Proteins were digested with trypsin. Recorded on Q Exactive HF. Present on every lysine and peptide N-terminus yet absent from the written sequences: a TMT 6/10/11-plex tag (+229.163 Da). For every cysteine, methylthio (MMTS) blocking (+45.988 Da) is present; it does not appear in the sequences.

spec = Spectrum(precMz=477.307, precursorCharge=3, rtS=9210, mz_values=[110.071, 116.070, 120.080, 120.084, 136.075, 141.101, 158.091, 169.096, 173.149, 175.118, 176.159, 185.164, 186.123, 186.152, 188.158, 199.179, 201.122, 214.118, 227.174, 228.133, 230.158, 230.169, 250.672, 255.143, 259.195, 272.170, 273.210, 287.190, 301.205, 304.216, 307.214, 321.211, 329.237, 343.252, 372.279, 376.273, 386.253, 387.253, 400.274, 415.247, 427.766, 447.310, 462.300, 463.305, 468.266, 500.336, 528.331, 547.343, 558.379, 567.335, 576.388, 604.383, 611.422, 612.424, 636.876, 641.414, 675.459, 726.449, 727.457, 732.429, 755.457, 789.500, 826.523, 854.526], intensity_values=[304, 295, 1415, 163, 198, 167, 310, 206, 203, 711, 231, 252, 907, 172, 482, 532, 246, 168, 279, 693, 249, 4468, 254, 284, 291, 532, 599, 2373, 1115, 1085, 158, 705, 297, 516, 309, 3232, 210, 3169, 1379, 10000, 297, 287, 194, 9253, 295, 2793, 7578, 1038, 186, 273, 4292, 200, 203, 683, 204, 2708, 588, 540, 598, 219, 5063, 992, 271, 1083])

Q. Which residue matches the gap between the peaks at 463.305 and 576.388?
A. The gap comes to 113.083. The residue that fits is leucine or isoleucine (L/I), residue mass 113.084.

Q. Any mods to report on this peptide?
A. Nope.

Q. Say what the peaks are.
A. y1+ 376.273 | y2+ 463.305 | y3+ 576.388 | y4+ 675.459 | y5+ 789.500 | b1+ 287.190 | b2+ 415.247 | b3+ 528.331 | b4+ 641.414 | b5+ 755.457 | b6+ 854.526 | y3-H2O+ 558.379 | a1+ 259.195 | a2+ 387.253 | a3+ 500.336 | a5+ 727.457 | internal-NV-CO 186.123 | internal-II-CO 199.179 | internal-LS 201.122 | internal-NV 214.118 | internal-II 227.174 | internal-IN 228.133 | whole tag 230.169

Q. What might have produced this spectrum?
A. {"GQIINVLSK": 0.99}

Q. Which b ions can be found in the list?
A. b1, b2, b3, b4, b5 and b6.

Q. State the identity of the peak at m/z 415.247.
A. You are looking at b2+ at m/z 415.247, which corresponds to the first 2 residues (GQ), charge 1+.

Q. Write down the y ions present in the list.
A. y1, y2, y3, y4 and y5.

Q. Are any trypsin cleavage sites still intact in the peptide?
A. None were missed.